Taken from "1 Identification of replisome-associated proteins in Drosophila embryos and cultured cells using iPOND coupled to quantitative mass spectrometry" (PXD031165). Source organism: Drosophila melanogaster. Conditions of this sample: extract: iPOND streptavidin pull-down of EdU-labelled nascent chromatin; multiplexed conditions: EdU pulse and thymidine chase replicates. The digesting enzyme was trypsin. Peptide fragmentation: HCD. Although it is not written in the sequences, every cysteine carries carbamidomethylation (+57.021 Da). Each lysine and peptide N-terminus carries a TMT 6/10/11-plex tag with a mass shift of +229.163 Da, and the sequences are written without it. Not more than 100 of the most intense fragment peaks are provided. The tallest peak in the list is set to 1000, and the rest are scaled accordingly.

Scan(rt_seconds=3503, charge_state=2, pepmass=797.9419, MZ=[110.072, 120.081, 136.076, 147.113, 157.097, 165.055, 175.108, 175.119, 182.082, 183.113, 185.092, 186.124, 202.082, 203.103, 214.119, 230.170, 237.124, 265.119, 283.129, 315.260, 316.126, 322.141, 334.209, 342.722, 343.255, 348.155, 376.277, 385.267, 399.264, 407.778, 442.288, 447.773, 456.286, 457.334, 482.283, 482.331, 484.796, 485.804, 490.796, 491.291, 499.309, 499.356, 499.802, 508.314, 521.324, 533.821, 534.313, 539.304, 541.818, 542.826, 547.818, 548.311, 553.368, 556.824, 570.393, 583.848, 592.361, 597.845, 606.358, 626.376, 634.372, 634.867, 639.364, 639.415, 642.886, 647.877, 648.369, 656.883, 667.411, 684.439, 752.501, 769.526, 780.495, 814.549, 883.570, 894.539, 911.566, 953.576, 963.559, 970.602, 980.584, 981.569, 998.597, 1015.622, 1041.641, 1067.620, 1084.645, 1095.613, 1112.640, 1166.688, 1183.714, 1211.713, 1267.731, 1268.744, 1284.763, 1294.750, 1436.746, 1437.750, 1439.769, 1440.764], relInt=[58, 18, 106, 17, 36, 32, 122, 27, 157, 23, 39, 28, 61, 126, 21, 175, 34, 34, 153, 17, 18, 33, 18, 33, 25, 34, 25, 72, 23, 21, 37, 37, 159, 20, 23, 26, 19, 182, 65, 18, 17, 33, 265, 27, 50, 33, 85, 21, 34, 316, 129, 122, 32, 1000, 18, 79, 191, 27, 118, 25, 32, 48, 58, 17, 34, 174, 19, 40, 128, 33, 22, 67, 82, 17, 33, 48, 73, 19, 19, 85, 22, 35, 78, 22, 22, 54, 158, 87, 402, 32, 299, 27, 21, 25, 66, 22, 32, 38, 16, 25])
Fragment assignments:
m/z 182.082: y1 +Y
m/z 283.129: y2 +T
m/z 343.255: b1 +I
m/z 499.356: b2 +R
m/z 570.393: b3 +A
m/z 684.439: b4 +N
m/z 911.566: b6 +IN
m/z 456.286: b6++
m/z 998.597: b7 +S
m/z 499.802: b7++
m/z 1112.640: b8 +N
m/z 556.824: b8++
m/z 1211.713: b9 +V
m/z 606.358: b9++
m/z 656.883: b10++ +T
m/z 265.119: y2-H2O
m/z 482.331: b2-NH3
m/z 553.368: b3-NH3
m/z 667.411: b4-NH3
m/z 780.495: b5-NH3
m/z 894.539: b6-NH3
m/z 447.773: b6-NH3++
m/z 980.584: b7-H2O
m/z 981.569: b7-NH3
m/z 490.796: b7-H2O++
m/z 491.291: b7-NH3++
m/z 1095.613: b8-NH3
m/z 547.818: b8-H2O++
m/z 548.311: b8-NH3++
m/z 597.845: b9-NH3++
m/z 1294.750: b10-H2O
m/z 647.877: b10-H2O++
m/z 648.369: b10-NH3++
m/z 315.260: a1
m/z 883.570: a6
m/z 970.602: a7
m/z 1084.645: a8
m/z 1183.714: a9
m/z 175.108: int. TT-CO
m/z 185.092: int. TT-H2O
m/z 186.124: int. NV-CO
m/z 202.082: int. NS
m/z 203.103: int. TT
m/z 214.119: int. NV
m/z 316.126: int. NSN
m/z 136.076: imm. Y
m/z 230.170: whole tag
Match: IRANINSNVTTY - 99%
Chemical formula: C66[13C]4H116N19[15N]O22
Error: +0.9 ppm
Matched intensity: 68%
Cleavages seen: 10 of 11
Organism: Drosophila melanogaster
Precursor neutral mass: 1593.869 Da
Stretches of unproven order: I5-N6